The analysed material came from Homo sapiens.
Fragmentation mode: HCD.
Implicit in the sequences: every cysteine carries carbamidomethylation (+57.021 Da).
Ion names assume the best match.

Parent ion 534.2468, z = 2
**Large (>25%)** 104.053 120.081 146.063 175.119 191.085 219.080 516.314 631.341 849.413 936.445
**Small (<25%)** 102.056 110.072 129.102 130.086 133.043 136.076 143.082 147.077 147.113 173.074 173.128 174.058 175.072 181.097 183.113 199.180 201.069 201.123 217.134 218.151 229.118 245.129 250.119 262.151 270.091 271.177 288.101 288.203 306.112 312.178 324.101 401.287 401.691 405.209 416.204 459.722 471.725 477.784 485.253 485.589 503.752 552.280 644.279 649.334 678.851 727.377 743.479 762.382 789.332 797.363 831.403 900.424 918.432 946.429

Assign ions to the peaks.
y1 (175.119) | y2 (288.203) | y3 (401.287) | y4 (516.314) | y5 (631.341) | y6 (762.382) | y7 (849.413) | y8 (936.445) | b2 (219.080) | b3 (306.112) | y2-NH3 (271.177) | y7-H2O (831.403) | y7-H2O++ (416.204) | y8-H2O (918.432) | y8-H2O++ (459.722) | b2-H2O (201.069) | b3-H2O (288.101) | a2 (191.085) | internal-SS-CO (147.077) | internal-SS (175.072) | internal-DL-CO (201.123) | internal-DL (229.118) | imm M (104.053)

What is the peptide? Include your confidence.
MSSMDDLIR [near certain]

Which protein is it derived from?
Egl nine homolog 1 (EGLN1, Q9GZT9), residues 273 to 281.

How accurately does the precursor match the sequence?
theoretical_mz=534.2466; error=+0.3 ppm.

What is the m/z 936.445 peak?
m/z 936.445 is labelled y8, which refers to the last 8 residues (SSMDDLIR), charge 1+.